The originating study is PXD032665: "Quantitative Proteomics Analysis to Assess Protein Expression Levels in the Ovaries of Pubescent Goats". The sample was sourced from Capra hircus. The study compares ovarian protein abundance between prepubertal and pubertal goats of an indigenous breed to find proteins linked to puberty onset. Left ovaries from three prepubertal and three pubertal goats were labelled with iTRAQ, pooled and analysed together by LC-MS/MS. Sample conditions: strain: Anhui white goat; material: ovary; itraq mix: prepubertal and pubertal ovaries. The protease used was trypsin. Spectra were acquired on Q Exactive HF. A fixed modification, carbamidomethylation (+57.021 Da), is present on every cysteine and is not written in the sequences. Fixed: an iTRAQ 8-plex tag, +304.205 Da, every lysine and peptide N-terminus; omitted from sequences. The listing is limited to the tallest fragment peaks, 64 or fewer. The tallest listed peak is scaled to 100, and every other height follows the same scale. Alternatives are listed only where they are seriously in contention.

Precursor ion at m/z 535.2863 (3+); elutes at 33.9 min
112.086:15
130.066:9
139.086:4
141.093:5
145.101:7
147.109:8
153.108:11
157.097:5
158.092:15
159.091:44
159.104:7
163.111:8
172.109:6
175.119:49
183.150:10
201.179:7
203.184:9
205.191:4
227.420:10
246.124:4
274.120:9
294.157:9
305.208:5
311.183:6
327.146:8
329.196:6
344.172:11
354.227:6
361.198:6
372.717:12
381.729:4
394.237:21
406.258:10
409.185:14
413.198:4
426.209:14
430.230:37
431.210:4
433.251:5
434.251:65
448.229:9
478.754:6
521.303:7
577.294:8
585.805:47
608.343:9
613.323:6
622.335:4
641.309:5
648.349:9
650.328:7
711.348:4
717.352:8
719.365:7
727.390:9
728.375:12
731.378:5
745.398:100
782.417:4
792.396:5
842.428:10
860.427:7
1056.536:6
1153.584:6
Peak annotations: 175.12 y1+ +R | 361.20 y2+ +W | 448.23 y3+ +S | 648.35 y5+ +LS | 745.40 y6+ +P | 860.43 y7+ +D | 585.81 y10++ +PGR | 434.25 b1+ +E | 372.72 b4++ +PGR | 430.23 b5++ +D | 478.75 b6++ +P | 622.34 b9++ +LSS | 158.09 y1-NH3+ | 344.17 y2-NH3+ | 431.21 y3-NH3+ | 728.38 y6-NH3+ | 1056.54 y9-NH3+ | 1153.58 y10-NH3+ | 577.29 y10-NH3++ | 727.39 b4-NH3+ | 842.43 b5-NH3+ | 613.32 b9-H2O++ | 406.26 a1+ | 246.12 SW-CO internal | 274.12 SW internal | 311.18 PGR internal | 426.21 PGRD internal | 112.09 imm. R-NH3 | 159.09 imm. W
Proposed peptide: EPGRDPLSSWR
Chance of being right: 0.99
Modified residues: only the fixed ones | Precursor error: -3.1 ppm | Explained intensity: 68% | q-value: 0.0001 | Precursor neutral mass: 1602.837 Da | Residues the ladder does not order: P2-R4, L7-S8